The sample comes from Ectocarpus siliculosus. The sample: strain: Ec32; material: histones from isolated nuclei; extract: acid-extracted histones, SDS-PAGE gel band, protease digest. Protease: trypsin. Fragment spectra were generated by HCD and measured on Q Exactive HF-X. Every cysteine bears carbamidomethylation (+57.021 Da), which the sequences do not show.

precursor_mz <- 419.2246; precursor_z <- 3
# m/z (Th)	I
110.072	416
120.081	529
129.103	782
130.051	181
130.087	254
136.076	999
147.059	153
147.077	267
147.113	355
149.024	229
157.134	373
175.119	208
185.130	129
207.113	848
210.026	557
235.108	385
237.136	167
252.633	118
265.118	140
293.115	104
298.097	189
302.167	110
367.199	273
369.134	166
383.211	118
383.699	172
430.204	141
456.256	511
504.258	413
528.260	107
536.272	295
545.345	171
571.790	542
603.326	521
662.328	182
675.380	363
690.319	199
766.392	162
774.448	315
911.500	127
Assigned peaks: 147.113 y1 +K; 675.380 y6; 774.448 y7 +V; 911.500 y8 +H; 456.256 y8^2; 536.272 y9^2 +C; 571.790 y10^2 +A; 185.130 b2 +IA; 129.103 y1-H2O; 130.087 y1-NH3; 157.134 a2; 369.134 ACH internal; 110.072 Imm-H
Best hit: IACHVTVRGDK (0.99)
Mods: only the fixed ones
Formula: C52H90N18O16S
Species: Ectocarpus siliculosus
Residues whose order the peaks leave open: T6-D10